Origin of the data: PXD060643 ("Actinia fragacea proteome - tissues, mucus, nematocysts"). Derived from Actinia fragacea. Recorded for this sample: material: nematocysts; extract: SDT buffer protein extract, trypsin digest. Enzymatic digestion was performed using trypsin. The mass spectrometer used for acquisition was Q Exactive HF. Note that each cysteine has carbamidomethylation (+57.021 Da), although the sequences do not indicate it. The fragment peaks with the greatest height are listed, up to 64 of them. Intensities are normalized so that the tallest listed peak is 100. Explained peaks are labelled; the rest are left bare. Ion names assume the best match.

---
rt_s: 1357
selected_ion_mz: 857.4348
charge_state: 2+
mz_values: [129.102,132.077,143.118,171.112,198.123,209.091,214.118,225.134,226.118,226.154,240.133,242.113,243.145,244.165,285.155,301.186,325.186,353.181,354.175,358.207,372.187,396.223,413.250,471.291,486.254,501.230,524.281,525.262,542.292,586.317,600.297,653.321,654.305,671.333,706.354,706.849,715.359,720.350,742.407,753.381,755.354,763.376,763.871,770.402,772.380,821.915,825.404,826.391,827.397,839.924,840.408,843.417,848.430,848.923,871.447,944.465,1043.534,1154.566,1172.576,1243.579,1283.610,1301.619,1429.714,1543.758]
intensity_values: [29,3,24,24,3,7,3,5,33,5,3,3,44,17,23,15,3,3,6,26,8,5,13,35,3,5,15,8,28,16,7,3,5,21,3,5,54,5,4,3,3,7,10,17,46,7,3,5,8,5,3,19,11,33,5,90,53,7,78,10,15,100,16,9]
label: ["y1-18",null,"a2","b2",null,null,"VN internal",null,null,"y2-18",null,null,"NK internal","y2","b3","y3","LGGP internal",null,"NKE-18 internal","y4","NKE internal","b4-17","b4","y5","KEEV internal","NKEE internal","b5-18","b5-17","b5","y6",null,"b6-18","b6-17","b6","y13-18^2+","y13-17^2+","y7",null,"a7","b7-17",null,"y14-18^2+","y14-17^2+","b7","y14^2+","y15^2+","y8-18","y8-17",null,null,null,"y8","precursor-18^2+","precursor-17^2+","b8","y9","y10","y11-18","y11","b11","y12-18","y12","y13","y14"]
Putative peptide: AVNKEEVTQEDLGGPK
Probability: 99%
Elemental formula: C72H120N20O28
Calculated mass: 1712.8581 Da
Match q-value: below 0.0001
From protein: Propionyl-CoA carboxylase beta chain, mitochondrial (LOC116286817, A0A6P8H929)
Location: 241-256
Measured neutral mass: 1712.855 Da
Order taken from the database: P15-K16